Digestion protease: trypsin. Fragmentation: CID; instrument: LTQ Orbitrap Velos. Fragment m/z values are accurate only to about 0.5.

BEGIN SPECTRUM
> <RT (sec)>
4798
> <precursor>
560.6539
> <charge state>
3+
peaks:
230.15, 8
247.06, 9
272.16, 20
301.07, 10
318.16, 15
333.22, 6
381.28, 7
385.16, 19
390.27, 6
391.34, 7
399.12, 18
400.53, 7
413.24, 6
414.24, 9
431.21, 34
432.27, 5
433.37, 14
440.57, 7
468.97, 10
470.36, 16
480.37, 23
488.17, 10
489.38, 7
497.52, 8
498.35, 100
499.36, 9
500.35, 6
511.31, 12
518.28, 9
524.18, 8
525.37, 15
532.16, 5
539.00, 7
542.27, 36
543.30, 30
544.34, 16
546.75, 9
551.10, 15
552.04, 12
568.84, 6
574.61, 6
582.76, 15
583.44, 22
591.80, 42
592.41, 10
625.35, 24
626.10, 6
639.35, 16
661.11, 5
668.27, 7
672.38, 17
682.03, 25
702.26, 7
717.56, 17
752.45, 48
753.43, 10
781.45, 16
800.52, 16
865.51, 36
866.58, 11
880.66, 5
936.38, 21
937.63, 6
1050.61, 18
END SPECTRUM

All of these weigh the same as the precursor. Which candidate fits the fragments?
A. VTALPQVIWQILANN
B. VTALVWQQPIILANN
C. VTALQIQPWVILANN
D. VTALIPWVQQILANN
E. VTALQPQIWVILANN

D
Matching the b and y ions to the spectrum gives 7 for A, 6 for B, 7 for C, 11 for D and 6 for E.

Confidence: 0.99
Ion assignments: y2-17 230.15, y2 247.06, b3 272.16, y3 318.16, b4 385.16, b7^2+ 391.34, y4-18 413.24, y4-17 414.24, y4 431.21, y4 13C 432.27, a5 470.36, b5-18 480.37, b5 498.35, b5 13C 499.36, y5 544.34, b10^2+ 568.84, b11^2+ 625.35, y6 672.38, b12^2+ 682.03, b13^2+ 717.56, b7 781.45, y7 800.52, b8 880.66